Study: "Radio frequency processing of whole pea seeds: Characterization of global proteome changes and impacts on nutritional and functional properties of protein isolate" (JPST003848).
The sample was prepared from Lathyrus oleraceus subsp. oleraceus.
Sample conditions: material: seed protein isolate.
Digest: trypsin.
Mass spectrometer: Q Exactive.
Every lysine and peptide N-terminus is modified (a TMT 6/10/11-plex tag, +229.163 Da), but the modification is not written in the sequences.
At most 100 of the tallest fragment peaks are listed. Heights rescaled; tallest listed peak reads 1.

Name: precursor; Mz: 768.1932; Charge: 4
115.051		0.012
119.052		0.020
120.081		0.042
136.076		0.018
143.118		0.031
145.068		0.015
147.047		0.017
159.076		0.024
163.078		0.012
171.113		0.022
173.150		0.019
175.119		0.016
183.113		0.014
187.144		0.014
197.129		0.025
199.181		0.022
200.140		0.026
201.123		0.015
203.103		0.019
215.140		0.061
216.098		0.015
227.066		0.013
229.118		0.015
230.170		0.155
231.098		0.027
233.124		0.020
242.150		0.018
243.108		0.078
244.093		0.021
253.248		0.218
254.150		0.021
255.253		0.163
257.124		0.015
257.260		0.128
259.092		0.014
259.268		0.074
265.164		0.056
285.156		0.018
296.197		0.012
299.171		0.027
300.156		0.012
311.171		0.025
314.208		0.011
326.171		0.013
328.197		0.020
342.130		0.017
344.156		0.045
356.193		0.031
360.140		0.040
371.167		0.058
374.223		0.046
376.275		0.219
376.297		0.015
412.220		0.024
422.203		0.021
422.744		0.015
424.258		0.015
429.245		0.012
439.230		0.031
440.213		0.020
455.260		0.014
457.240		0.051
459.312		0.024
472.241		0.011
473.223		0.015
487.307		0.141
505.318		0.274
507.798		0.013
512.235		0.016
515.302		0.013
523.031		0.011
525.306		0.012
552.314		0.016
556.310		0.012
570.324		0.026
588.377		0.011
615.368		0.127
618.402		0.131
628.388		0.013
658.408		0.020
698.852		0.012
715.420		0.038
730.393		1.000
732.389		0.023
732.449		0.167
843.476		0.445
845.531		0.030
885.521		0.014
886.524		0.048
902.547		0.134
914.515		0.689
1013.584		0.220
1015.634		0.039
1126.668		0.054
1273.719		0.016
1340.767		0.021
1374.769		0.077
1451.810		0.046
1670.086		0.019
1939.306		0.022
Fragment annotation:
ion	m/z
int. GG	115.051
int. GL-CO	143.118
int. TG	159.076
int. GL	171.113
int. LT-CO	187.144
int. LT-H2O	197.129
int. DL-CO	201.123
int. TE-CO	203.103
int. LT	215.140
int. TGG	216.098
int. DL	229.118
intact tag	230.170
int. TE	231.098
int. LQ	242.150
int. GGQ	243.108
int. QD	244.093
int. EE	259.092
int. GLN	285.156
int. VLT-H2O	296.197
int. GLQ	299.171
int. DLA	300.156
int. VLT	314.208
int. TEE-H2O	342.130
int. TGGQ	344.156
int. GGQL	356.193
int. TEE	360.140
b2	374.223
y1	376.275
a3	459.312
int. ITEE	473.223
b3	487.307
y2	505.318
b4	615.368
y3	618.402
y4-NH3	715.420
b5	730.393
y4	732.449
b6	843.476
y5	845.531
y6-NH3	885.521
a7	886.524
y6	902.547
b7	914.515
b8	1013.584
y7	1015.634
b9	1126.668
y9	1273.719
y10	1374.769
b13-H2O	1451.810
Top hit: SGLQDLAVLTGGQLITEELGLNLEK
Posterior probability: 99%
Not ruled out: -
Error: +2.0 ppm
Share of listed intensity explained: 76%
Bonds covered: 17 of 24
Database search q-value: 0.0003
Protein: Chaperonin CPN60-2, mitochondrial (KIW84_064628, A0A9D5A8F9)
Position in protein: 318-342